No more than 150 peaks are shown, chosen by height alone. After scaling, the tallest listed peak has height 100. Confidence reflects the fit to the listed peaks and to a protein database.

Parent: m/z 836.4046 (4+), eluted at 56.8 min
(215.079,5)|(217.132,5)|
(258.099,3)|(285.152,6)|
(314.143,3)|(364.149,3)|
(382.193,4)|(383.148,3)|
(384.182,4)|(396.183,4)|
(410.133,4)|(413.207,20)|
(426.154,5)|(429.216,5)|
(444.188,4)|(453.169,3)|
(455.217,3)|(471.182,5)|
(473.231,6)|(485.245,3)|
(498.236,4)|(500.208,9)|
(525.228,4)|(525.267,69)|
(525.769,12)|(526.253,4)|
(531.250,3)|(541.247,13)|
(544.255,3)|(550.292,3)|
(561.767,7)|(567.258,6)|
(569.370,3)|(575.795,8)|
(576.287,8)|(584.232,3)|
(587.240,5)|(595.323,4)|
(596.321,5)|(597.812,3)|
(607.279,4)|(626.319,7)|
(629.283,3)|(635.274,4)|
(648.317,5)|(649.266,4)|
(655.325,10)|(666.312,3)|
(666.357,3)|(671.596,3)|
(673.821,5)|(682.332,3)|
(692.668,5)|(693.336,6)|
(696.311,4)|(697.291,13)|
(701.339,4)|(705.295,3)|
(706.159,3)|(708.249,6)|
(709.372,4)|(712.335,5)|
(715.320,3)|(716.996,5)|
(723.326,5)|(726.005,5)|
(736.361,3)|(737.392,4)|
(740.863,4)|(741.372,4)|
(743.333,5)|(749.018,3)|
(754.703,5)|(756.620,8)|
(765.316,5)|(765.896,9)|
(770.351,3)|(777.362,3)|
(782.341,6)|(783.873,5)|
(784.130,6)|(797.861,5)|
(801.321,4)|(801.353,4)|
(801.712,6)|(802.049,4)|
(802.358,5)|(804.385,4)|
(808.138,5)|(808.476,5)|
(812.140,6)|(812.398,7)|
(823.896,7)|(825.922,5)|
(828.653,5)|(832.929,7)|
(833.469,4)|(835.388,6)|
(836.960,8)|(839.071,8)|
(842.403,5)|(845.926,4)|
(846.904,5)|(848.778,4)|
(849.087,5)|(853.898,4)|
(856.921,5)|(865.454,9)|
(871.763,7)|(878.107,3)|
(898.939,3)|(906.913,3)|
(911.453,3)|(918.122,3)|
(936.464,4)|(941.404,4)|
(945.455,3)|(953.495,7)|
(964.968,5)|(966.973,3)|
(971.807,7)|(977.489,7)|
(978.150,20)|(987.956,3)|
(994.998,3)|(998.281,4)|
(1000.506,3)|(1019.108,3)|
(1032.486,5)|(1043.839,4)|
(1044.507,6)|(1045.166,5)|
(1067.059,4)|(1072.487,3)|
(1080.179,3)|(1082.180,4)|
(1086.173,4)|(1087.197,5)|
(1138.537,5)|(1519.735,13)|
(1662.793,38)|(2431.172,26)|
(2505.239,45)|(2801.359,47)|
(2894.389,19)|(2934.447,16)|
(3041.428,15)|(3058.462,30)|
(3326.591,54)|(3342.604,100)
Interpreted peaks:
285.15,b3
314.14,internal NAQ
364.15,internal AYE
396.18,b4-NH3
413.21,b4
525.23,b5-NH3
525.27,y10 2+
525.77,y10 2+ isotope
575.80,y11 2+
595.32,y4
626.32,y12 2+
666.36,y5
692.67,y19 3+
712.34,y14 2+
737.39,y6
782.34,b8-H2O
865.45,y8
964.97,y18 2+
977.49,y28 3+
1043.84,y30 3+
1138.54,b22-H2O 2+
2801.36,y27
3041.43,y29-NH3
3058.46,y29
3342.60,precursor
Proposed peptide: VNAQEGNSLPVSAFKDYVDGTTPSGAAAYEKR [90%]
Calculated mass: 3341.6164 Da
Precursor mass error: -8.1 ppm
Matched intensity: 33%
Bond coverage: 14 of 31
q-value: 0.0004
Observed mass: 3341.589 Da
Residues whose order the peaks leave open: V1-N2, G6-A13, K15-V18, D19-G20, P23-S24, G25-A26, Y29-R32

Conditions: enzyme=trypsin.